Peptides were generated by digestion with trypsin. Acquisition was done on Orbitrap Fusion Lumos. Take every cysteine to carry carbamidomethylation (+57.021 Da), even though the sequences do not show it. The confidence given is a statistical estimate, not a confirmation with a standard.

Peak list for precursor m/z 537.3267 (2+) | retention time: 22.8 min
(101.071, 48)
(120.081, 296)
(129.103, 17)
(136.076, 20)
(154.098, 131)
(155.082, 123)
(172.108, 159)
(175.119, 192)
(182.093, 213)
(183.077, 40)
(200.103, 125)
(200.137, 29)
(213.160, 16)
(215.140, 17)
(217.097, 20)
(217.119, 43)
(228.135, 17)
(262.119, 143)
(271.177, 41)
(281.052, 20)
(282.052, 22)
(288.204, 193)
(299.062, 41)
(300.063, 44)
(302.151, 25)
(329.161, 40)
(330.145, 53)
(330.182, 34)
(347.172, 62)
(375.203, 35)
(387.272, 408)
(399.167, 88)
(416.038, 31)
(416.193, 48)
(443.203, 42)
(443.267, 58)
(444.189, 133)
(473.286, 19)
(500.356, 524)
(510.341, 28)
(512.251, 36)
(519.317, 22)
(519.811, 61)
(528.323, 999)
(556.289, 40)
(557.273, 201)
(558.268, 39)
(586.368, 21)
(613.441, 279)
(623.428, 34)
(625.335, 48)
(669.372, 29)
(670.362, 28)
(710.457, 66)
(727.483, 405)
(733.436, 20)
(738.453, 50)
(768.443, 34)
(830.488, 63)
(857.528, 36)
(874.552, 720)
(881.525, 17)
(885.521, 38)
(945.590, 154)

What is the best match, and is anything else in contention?
QAFNLLVLR (0.99)

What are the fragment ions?
101.071 = a1+, 120.081 = imm F, 172.108 = a2+, 175.119 = y1+, 182.093 = b2-H2O+, 183.077 = b2-NH3+, 200.103 = b2+, 213.160 = LV internal, 228.135 = NL internal, 262.119 = FN internal, 271.177 = y2-NH3+, 288.204 = y2+, 329.161 = b3-H2O+, 330.145 = b3-NH3+, 347.172 = b3+, 375.203 = FNL internal, 387.272 = y3+, 443.203 = b4-H2O+, 444.189 = b4-NH3+, 500.356 = y4+, 528.323 = p-H2O++, 556.289 = b5-H2O+, 557.273 = b5-NH3+, 613.441 = y5+, 669.372 = b6-H2O+, 670.362 = b6-NH3+, 710.457 = y6-NH3+, 727.483 = y6+, 768.443 = b7-H2O+, 857.528 = y7-NH3+, 874.552 = y7+, 881.525 = b8-H2O+, 945.590 = y8+

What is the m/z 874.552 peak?
The m/z 874.552 peak is y7+, meaning the last 7 residues (FNLLVLR), charge 1+.

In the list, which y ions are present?
y1, y2, y3, y4, y5, y6, y7 and y8.

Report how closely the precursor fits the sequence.
Calc. m/z 537.3269, error -0.4 ppm.

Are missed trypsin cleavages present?
The peptide contains none.